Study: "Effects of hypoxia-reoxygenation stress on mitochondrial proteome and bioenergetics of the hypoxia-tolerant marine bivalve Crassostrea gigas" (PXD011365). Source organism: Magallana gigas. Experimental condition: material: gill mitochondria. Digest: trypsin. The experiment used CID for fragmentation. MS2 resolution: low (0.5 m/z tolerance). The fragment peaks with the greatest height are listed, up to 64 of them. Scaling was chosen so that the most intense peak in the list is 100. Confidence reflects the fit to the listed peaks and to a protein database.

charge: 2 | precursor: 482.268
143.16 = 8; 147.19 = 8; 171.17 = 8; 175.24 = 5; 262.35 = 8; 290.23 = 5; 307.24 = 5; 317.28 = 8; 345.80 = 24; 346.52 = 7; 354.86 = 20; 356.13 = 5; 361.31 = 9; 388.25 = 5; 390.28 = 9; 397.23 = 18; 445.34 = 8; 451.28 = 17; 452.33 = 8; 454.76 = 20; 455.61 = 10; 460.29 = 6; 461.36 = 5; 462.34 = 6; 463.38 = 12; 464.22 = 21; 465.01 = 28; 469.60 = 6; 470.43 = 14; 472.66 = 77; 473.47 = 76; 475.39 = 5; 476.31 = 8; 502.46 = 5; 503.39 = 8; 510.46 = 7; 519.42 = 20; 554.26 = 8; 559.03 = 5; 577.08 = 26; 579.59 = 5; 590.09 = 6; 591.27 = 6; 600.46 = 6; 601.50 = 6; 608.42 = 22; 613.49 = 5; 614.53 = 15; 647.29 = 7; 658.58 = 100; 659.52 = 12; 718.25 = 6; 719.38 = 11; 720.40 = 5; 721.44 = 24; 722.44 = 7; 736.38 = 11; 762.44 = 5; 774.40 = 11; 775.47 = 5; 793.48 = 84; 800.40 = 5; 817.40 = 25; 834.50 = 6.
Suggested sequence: GIGQYQAVK
Estimated confidence: 99%
Chemical formula: C43H70N12O13
Calculated monoisotopic mass: 962.5185 Da
Explained intensity: 27%
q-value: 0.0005
Annotated peaks: a2 (143.16) | y1 (147.19) | b2 (171.17) | y3 (317.28) | b4 (356.13) | y7^2 (397.23) | y4 (445.34) | b5 (519.42) | y5-NH3 (591.27) | y5 (608.42) | b6 (647.29) | y6-NH3 (719.38) | y6-NH3 iso1 (720.40) | y6 (736.38) | y7 (793.48) | b8-NH3 (800.40) | b8 (817.40)